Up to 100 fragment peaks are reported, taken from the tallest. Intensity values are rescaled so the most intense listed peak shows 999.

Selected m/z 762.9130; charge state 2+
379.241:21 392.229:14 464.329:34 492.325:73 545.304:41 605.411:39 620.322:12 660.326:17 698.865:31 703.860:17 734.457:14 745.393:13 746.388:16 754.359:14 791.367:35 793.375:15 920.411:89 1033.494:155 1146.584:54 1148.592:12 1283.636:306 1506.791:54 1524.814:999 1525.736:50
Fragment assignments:
- y4, 545.304
- y5 +D, 660.326
- y6 +M, 791.367
- y7 +E, 920.411
- y8 +L, 1033.494
- y9 +I, 1146.584
- y10 +H, 1283.636
- y11++ +L, 698.865
- b3 +KLH, 379.241
- b4 +I, 492.325
- b5 +L, 605.411
- b6 +E, 734.457
- a4, 464.329
- parent, 1524.814
Peptide matches: {"KLHILEMDQEIR": "99%"}
Formula: C66H113N19O20S; Precursor mass error: -1.0 ppm; Share of listed intensity explained: 90%; Cleavages seen: 8 of 11; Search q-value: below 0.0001

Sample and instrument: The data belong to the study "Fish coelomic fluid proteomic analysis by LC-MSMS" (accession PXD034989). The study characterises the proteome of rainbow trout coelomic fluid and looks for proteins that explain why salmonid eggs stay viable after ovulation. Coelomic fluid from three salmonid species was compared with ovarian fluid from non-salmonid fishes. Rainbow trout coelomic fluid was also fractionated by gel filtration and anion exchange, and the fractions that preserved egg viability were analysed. For digestion, trypsin was used. The instrument was timsTOF Pro.